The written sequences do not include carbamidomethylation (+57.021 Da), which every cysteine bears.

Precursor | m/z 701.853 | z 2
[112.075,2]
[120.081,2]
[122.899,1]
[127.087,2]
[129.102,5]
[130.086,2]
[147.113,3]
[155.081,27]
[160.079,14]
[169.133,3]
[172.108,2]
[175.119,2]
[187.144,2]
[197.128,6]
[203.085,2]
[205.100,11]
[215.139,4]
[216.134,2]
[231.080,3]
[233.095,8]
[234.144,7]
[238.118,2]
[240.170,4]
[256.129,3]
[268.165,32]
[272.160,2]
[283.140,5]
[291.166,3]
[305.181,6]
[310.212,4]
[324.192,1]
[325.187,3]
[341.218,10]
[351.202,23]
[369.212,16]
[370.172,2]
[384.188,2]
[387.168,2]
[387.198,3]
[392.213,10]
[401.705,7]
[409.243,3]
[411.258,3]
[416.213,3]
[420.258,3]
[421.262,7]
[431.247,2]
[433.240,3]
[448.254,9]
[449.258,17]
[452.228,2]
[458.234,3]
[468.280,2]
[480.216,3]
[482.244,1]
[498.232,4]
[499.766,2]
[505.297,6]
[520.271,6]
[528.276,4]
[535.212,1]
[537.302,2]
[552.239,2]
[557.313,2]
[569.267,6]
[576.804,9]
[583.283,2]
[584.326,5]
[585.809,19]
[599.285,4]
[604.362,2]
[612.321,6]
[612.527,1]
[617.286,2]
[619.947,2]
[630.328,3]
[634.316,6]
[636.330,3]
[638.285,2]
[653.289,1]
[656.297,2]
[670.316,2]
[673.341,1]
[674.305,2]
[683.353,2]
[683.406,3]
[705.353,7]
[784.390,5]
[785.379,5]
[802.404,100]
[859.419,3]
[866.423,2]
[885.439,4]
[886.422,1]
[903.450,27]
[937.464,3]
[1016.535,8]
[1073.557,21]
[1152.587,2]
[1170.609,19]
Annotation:
127.087 → internal PG-CO
129.102 → y1-H2O
130.086 → y1-NH3
147.113 → y1
155.081 → internal PG
187.144 → internal LT-CO
197.128 → internal LT-H2O
205.100 → a2
215.139 → internal LT
216.134 → y2-H2O
233.095 → b2
234.144 → y2
238.118 → internal TPG-H2O
256.129 → internal TPG
268.165 → internal PGL
272.160 → internal GLT
283.140 → internal PAN
305.181 → y3
369.212 → internal TPGL
370.172 → internal PANS
384.188 → internal TPAN
387.168 → b4
401.705 → y8++
416.213 → y4-NH3
433.240 → y4
452.228 → y9++
482.244 → b5-H2O
498.232 → internal PANSQ
499.766 → y10-H2O++
520.271 → y5
528.276 → y11-H2O++
537.302 → internal PGLTPA
569.267 → internal PANSQA
576.804 → y12-H2O++
585.809 → y12++
617.286 → y6-NH3
634.316 → y6
636.330 → y13++
705.353 → y7
784.390 → y8-H2O
785.379 → y8-NH3
802.404 → y8
885.439 → y9-H2O
886.422 → y9-NH3
903.450 → y9
1016.535 → y10
1073.557 → y11
1170.609 → y12
First choice: MTPGLTPANSQASK (0.99)
Elemental formula: C58H99N17O21S | Calculated monoisotopic mass: 1401.6922 Da | Backbone bonds with an ion: 13 of 13 | From protein: Treacle protein (TCOF1, Q13428) | Taxon: Homo sapiens

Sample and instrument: Sample organism: Homo sapiens. The sample: clinical group: histologically normal; time: adult; material: B cells; extract: basic reversed-phase peptide fractionation; method: basic reversed-phase fractionation, LTQ Orbitrap Elite; fraction: 03. Note that fragmentation was by HCD.